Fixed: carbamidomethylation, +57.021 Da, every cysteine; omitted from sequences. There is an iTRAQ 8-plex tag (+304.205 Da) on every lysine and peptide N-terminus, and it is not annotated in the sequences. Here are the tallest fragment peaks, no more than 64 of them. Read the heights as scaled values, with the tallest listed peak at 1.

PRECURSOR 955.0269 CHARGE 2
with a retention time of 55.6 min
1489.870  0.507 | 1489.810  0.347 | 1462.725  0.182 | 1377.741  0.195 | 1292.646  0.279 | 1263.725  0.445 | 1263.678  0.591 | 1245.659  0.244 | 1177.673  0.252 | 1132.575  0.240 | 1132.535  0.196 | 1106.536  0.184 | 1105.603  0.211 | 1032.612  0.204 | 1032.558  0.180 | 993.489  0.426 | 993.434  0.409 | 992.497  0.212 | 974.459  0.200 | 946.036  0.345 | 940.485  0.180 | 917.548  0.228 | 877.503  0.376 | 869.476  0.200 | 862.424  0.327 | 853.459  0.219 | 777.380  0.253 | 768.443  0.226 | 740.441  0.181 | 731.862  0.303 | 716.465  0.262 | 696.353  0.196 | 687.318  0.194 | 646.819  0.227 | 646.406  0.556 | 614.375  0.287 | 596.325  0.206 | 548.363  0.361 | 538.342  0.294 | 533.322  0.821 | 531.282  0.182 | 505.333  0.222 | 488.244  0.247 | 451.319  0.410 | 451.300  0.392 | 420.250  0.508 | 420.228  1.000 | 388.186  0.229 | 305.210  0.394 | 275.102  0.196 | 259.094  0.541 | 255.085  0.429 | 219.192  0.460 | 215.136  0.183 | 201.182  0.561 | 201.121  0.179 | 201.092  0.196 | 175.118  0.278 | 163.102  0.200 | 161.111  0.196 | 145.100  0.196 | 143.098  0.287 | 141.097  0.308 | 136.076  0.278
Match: DLISAIDNFQLSLR
Est. probability: 90%
PTMs: only the fixed ones
Theoretical neutral mass: 1908.0623 Da
Explained intensity: 26%
Backbone bonds with an ion: 7 of 13
Measured neutral mass: 1908.039 Da
Order not shown by the fragments: S4-A5, N8-L13
Identified fragments: 175.118: y1, 877.503: y7, 992.497: y8, 1105.603: y9, 1263.678: y11, 1489.810: y13, 533.322: b2, 646.406: b3, 917.548: b6, 488.244: y8-NH3++, 1245.659: y11-H2O, 505.333: a2, 946.036: precursor-H2O++, 305.210: intact tag

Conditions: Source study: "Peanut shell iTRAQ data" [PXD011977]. Sample origin: Arachis hypogaea. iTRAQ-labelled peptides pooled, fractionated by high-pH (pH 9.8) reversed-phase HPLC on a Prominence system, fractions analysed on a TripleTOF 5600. Recorded for this sample: run type: fraction series; material: shell; extract: high-pH reversed-phase peptide fraction; itraq channels: mixed treatment conditions. The proteins were cleaved with trypsin. Spectra from TripleTOF 5600.